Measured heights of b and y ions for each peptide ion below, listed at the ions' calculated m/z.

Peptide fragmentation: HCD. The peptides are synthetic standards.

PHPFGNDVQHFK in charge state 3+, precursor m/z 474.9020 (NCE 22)
147.11	2	y1
235.12	40	b2
294.18	2	y2
329.69	3	y5(2+)
383.17	6	b7(2+)
431.24	2	y3
472.73	1	y8(2+)
546.27	2	y9(2+)
559.30	5	y4
565.26	1	b10(2+)
594.79	100	y10(2+)
658.37	2	y5
663.32	2	y11(2+)
765.33	5	b7
773.39	1	y6
944.46	3	y8

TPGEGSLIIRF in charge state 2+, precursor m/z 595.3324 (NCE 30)
199.11	14	b2
256.13	6	b3
322.19	8	y2
385.17	11	b4
435.27	8	y3
442.19	2	b5
512.79	5	b10(2+)
544.81	100	y10(2+)
548.36	11	y4
642.31	1	b7
661.44	7	y5
748.47	9	y6
755.39	2	b8
805.49	33	y7
934.54	11	y8
991.56	40	y9
1088.61	4	y10

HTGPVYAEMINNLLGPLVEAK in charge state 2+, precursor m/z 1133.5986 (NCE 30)
147.11	10	y1
218.15	31	y2
239.11	79	b2
347.19	38	y3
446.26	36	y4
492.26	10	b5
655.32	21	b6
656.40	38	y6
664.31	26	b12(2+)
713.42	100	y7
720.85	19	b13(2+)
726.36	10	b7
826.50	40	y8
855.40	24	b8
986.44	12	b9
1053.63	7	y10
1099.52	31	b10
1167.67	21	y11
1280.76	21	y12
1327.61	10	b12
1411.80	12	y13
1440.69	26	b13
1540.84	10	y14
1553.78	31	b14
1610.80	12	b15

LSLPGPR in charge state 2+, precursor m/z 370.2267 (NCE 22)
201.12	14	b2
213.63	15	y4(2+)
270.17	16	y5(2+)
314.21	1	b3
329.19	4	y3
426.25	100	y4
539.33	18	y5
626.36	21	y6

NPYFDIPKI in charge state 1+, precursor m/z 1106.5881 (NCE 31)
212.10	16	b2
260.20	10	y2
357.25	48	y3
375.17	43	b3
470.33	16	y4
522.23	12	b4
585.36	7	y5
637.26	100	b5
750.35	43	b6
992.55	9	y8

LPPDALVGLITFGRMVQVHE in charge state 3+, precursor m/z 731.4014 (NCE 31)
148.06	13	y1
211.14	57	b2
285.12	87	y2
308.20	2	b3
384.19	24	y3
423.22	2	b4
494.26	13	b5
512.25	9	y4
607.34	4	b6
658.84	4	y11(2+)
706.41	4	b7
715.38	2	y12(2+)
743.90	24	y13(2+)
763.43	7	b8
793.43	22	y14(2+)
849.97	15	y15(2+)
876.52	4	b9
885.49	15	y16(2+)
905.01	4	b17(2+)
943.00	13	y17(2+)
955.48	11	y8
991.53	100	y18(2+)
1102.55	4	y9
1203.59	15	y10
1316.68	9	y11
1486.78	15	y13
1585.85	4	y14
1698.94	7	y15

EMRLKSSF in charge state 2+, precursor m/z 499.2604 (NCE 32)
166.09	84	y1
253.12	67	y2
340.15	11	y3
373.20	26	b6(2+)
416.72	56	b7(2+)
417.19	19	b3
434.74	40	y7(2+)
468.25	11	y4
530.28	13	b4
581.33	8	y5
658.37	100	b5
737.43	17	y6
745.40	39	b6
832.43	21	b7
868.47	5	y7